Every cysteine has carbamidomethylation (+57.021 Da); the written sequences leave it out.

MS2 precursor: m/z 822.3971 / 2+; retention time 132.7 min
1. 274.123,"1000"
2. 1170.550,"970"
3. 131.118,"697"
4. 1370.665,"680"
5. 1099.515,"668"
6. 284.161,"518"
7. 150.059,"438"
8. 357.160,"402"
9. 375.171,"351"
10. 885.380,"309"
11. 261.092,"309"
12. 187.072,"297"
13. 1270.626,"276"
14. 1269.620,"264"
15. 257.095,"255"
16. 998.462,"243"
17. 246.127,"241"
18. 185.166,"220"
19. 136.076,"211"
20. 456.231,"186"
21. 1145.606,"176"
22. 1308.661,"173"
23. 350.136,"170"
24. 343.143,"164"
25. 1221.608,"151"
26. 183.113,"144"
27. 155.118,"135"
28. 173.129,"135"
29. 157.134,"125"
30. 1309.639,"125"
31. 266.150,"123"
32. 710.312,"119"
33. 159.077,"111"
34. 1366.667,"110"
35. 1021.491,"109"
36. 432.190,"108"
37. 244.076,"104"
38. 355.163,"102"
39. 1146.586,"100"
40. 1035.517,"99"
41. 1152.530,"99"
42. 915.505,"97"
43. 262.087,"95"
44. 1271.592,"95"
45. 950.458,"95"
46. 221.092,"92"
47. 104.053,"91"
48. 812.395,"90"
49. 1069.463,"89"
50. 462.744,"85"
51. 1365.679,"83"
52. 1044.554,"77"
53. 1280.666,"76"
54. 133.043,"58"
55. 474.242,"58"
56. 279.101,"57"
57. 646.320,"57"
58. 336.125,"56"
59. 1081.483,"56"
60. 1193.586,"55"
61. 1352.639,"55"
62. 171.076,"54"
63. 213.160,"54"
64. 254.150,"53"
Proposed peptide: LCTVATLRETYGEM
Certainty: 99%
PTMs: only the fixed ones
Elemental formula: C69H114N18O24S2
Precursor mass error: +6.2 ppm
Matched intensity: 68%
From protein: Albumin (ALB, P02768)
Residues: 98-111
Taxon: Homo sapiens
Fragment annotation: immonium M at 104.053; immonium C(cam) at 133.043; immonium Y at 136.076; y1 at 150.059; internal GE-CO at 159.077; internal GE at 187.072; internal YG at 221.092; internal CT-H2O at 244.076; a2 at 246.127; y2-H2O at 261.092; internal CT at 262.087; b2 at 274.123; y2 at 279.101; y3 at 336.125; internal YGE at 350.136; b3-H2O at 357.160; b3 at 375.171; internal CTVA at 432.190; b4-H2O at 456.231; b4 at 474.242; b6 at 646.320; y7 at 885.380; b8 at 915.505; y8 at 998.462; b9 at 1044.554; y9 at 1099.515; b10 at 1145.606; y10-H2O at 1152.530; y10 at 1170.550; y11 at 1269.620; y11 isotope at 1270.626; a11 at 1280.666; b11 at 1308.661; y12-H2O at 1352.639; b12 at 1365.679; y12 at 1370.665

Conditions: Derived from Homo sapiens. MS/MS fragmentation: HCD.